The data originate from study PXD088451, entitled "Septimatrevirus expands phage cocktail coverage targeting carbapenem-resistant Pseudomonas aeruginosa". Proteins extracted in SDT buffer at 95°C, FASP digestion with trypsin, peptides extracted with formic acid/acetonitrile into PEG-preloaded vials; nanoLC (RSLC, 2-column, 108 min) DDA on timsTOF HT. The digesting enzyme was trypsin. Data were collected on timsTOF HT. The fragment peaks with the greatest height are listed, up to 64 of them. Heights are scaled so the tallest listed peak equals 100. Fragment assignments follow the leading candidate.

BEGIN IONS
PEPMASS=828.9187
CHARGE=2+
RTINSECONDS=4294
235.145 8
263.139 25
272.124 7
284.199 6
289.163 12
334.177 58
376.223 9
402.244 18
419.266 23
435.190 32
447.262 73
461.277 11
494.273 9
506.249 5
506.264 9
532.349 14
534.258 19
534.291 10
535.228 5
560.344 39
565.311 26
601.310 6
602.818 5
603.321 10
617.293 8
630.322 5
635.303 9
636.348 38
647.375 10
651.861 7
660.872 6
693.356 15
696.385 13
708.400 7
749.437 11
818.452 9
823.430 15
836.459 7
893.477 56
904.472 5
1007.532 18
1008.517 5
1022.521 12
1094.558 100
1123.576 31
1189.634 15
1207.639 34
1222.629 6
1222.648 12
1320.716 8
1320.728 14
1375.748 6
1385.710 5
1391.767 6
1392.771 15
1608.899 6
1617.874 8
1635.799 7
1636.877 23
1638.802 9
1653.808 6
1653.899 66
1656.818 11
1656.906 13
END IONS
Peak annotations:
272.124  b3
435.190  b4
494.273  y4
506.264  a5
534.258  b5
602.818  y11-H2O²⁺
617.293  b6-H2O
635.303  b6
693.356  y12²⁺
708.400  y6
823.430  y7
1022.521  y9
1123.576  y10
1222.648  y11
1385.710  y12
1656.818  prec
Sequence: DGVYVTQADITATFR - confident
Modifications: none; Chemical formula: C73H113N19O25; Error: +4.4 ppm; Explained intensity: 19%; Residues whose order the peaks leave open: D1-V3, Q7-A8, I10-T11, A12-R15
Likely also present: YVALISNGSIAYINR, 2+, precursor 827.46. Ions: b2 263.139, y2 289.163, b3 334.177, y3 402.244, b4 447.262, b5 560.344, y4 565.311, y5 636.348, b6 647.375, y7 836.459, y9 1007.532, y10 1094.558, y11 1207.639, y12 1320.728, y13 1391.767